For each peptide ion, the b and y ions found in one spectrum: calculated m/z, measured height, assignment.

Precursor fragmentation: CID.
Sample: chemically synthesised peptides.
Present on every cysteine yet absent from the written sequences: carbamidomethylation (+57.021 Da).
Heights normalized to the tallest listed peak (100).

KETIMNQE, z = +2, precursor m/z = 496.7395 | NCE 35
148.060	15	y1
258.145	26	b2
276.119	18	y2
302.162	2	b5(2+)
359.193	21	b3
390.162	55	y3
423.213	34	b7(2+)
472.277	84	b4
521.202	52	y4
603.317	100	b5
634.286	15	y5
717.360	37	b6
735.334	8	y6
845.419	68	b7
864.377	56	y7

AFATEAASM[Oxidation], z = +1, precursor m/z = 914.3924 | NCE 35
324.122	4	y3
395.159	19	y4
520.240	9	b5
524.202	16	y5
591.277	37	b6
625.250	21	y6
662.314	100	b7
696.287	22	y7
749.346	58	b8
843.355	15	y8

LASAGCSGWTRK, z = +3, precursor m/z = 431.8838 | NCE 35
185.128	11	b2
447.716	2	y7(2+)
476.227	6	y8(2+)
511.745	3	y9(2+)
555.261	100	y10(2+)
590.780	15	y11(2+)